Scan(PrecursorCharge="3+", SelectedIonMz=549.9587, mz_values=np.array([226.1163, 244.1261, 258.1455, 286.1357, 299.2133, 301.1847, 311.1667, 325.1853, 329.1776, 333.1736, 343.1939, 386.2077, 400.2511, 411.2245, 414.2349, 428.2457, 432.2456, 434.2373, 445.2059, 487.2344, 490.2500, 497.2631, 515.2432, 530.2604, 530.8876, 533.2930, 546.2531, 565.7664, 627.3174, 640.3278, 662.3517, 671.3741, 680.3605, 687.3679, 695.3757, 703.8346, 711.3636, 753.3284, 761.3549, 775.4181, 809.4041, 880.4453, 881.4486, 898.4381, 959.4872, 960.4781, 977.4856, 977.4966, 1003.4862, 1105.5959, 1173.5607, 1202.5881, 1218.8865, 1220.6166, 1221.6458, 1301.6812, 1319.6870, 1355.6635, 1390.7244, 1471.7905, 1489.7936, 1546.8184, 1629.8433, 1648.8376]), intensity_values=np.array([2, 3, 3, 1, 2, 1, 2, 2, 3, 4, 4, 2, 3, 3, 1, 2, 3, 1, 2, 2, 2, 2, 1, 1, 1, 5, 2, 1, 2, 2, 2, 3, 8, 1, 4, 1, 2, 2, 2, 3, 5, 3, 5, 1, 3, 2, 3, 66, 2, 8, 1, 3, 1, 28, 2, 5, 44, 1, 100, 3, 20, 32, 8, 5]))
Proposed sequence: TGVAVN(+0.98)KPAEFTVDAK
Conf.: confident, 98%
Formula: C73H118N18O25; Calculated monoisotopic mass: 1646.8516 Da; Bonds covered: 13 of 15; Protein's organism: Homo sapiens; Measured neutral mass: 1646.854 Da; Residues whose order the peaks leave open: D14-K16
Peak assignments: 1390.7244 (y13), 977.4966 (y9), 1319.6870 (y12), 1546.8184 (y15), 1220.6166 (y11), 1489.7936 (y14), 680.3605 (y6), 1105.5959 (y10), 809.4041 (y7), 533.2930 (y5), 1301.6812 (y12-H2O), 333.1736 (y3), 959.4872 (y9-H2O), 432.2456 (y4), 329.1776 (b4), 258.1455 (b3), 1471.7905 (y14-H2O), 671.3741 (b7), 880.4453 (y8), 411.2245 (b9-H2O²⁺), 445.2059 (int. PAEF), 662.3517 (y6-H2O), 428.2457 (b5), 546.2531 (int. PAEFT), 960.4781 (y9-NH3), 414.2349 (y4-H2O)

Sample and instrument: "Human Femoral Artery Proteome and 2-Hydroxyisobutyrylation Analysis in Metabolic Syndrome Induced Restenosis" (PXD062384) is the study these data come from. This sample is of Homo sapiens origin. enzyme=trypsin. Spectra from timsTOF Pro. Multiply charged fragments may be listed at their singly charged m/z, since the data were charge-deconvoluted.